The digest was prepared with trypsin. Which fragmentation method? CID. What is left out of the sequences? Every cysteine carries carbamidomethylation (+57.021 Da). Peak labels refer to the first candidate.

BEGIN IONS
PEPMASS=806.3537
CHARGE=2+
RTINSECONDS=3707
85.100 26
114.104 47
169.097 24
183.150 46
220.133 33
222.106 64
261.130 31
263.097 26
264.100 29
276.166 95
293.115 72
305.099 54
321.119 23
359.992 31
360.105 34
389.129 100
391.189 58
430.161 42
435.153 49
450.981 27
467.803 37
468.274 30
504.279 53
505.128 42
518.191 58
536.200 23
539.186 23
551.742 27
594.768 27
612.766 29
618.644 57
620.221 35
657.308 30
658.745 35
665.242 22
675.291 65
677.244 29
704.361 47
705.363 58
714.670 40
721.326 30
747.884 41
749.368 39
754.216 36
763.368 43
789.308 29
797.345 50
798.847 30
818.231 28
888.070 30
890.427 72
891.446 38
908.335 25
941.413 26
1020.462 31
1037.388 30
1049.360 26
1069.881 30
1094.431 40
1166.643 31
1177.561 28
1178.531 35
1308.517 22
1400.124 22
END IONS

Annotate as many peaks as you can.
276.166 is y2, 391.189 is y3, 504.279 is y4, 704.361 is y6, 890.427 is y7, 1177.561 is y10, 675.291 is y12²⁺, 435.153 is b4, 536.200 is b5, 908.335 is b8, 1037.388 is b9, 518.191 is b5-H2O, 797.345 is p-H2O²⁺, 389.129 is int. N[Deamidated]GDT

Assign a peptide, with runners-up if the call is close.
1) FN[Deamidated]GDTGEWEALDTR 98%

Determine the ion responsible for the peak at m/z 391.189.
The peak at m/z 391.189 is the ion y3, which here means the last 3 residues (DTR), charge 1+.